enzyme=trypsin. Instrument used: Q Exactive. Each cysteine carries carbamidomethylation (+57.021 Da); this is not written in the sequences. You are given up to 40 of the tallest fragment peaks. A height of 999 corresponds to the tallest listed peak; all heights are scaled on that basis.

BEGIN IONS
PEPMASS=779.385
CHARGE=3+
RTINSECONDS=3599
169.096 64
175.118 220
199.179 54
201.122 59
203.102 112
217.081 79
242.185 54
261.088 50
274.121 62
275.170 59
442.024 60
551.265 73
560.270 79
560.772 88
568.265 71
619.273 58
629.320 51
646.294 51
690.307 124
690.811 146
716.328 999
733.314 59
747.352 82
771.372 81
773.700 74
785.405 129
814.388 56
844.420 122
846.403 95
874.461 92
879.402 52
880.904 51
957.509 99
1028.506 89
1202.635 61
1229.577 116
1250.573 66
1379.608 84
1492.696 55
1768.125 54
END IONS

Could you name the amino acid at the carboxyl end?
Arginine, symbol R.

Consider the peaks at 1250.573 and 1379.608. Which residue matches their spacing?
The step is 129.035; glutamate (E) has residue mass 129.043 and matches it.

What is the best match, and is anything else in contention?
ICANHHITTAMELKPNAGSDR
Certainty: very likely, 90%

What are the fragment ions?
175.118 [y1], 619.273 [y6], 716.328 [y7], 844.420 [y8], 957.509 [y9], 274.121 [b2], 733.314 [b6], 846.403 [b7], 560.270 [b10^2], 1250.573 [b11], 1379.608 [b12], 690.307 [b12^2], 1492.696 [b13], 551.265 [b10-H2O^2], 773.700 [parent-NH3^3], 203.102 [internal TT], 242.185 [internal LK], 261.088 [internal ME], 560.772 [b10^2+i], 690.811 [b12^2+i]

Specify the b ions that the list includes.
b2, b6, b7, b10, b11, b12 and b13.

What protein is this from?
Ran-specific GTPase-activating protein (ranbp1, A0A671YRK2), residues 144 to 164.

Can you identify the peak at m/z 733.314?
The peak at m/z 733.314 comes from b6, that is, the first 6 residues (ICANHH), charge 1+.